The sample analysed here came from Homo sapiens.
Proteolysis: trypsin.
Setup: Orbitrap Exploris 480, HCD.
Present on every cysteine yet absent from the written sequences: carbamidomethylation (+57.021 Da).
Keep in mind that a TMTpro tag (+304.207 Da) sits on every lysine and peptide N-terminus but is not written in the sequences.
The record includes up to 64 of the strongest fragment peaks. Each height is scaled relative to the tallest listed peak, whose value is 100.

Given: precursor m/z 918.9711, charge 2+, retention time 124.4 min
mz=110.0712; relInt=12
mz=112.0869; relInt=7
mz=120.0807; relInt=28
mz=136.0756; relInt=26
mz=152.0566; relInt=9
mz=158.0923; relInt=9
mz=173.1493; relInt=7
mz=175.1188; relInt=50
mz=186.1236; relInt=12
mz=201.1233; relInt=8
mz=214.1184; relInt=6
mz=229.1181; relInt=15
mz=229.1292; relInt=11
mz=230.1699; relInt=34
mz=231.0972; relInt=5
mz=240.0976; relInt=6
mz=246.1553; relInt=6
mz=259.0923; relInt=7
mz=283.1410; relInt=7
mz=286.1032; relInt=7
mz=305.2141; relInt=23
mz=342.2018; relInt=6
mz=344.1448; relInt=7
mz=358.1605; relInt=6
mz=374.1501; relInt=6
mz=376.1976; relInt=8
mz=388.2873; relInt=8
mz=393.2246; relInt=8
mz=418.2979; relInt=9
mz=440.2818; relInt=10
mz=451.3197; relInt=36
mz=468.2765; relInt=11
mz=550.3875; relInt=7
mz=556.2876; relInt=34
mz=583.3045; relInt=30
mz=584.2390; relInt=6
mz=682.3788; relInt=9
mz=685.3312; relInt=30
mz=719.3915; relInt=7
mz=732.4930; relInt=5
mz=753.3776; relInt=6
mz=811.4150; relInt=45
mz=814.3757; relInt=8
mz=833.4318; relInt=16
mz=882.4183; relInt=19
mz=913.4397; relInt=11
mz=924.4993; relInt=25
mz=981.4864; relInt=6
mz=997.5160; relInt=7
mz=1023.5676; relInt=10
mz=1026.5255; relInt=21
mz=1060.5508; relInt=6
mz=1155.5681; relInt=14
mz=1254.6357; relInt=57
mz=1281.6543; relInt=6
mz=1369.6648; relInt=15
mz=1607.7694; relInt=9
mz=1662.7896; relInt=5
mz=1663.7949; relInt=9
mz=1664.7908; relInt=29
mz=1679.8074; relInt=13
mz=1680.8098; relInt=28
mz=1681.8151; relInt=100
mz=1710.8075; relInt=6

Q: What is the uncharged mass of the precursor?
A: By the relation M = (m/z − 1.00728) × 2, M is 1835.928 Da.

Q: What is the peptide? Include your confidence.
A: YDVEIVEEYFAR, near certain, 99%

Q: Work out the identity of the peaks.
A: 175.1188 is y1, 246.1553 is y2, 393.2246 is y3, 556.2876 is y4, 685.3312 is y5, 814.3757 is y6, 913.4397 is y7, 1026.5255 is y8, 1155.5681 is y9, 1254.6357 is y10, 1369.6648 is y11, 468.2765 is b1, 583.3045 is b2, 682.3788 is b3, 811.4150 is b4, 924.4993 is b5, 1023.5676 is b6, 1281.6543 is b8, 158.0923 is y1-NH3, 229.1292 is y2-NH3, 376.1976 is y3-NH3, 440.2818 is a1, 201.1233 is int(VE-CO), 229.1181 is int(VE), 231.0972 is int(EE-CO), 259.0923 is int(EE), 342.2018 is int(VEI), 344.1448 is int(DVE), 358.1605 is int(VEE), 112.0869 is R-NH3 immonium, 120.0807 is F immonium, 136.0756 is Y immonium, 305.2141 is intact tag

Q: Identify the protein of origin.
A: E3 ubiquitin-protein ligase UBR4 (UBR4, Q5T4S7), residues 1085 to 1096.

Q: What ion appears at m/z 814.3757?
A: The peak at m/z 814.3757 is assigned to y6, which represents the last 6 residues (EEYFAR), charge 1+.

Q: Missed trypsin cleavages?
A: Missed cleavages: none.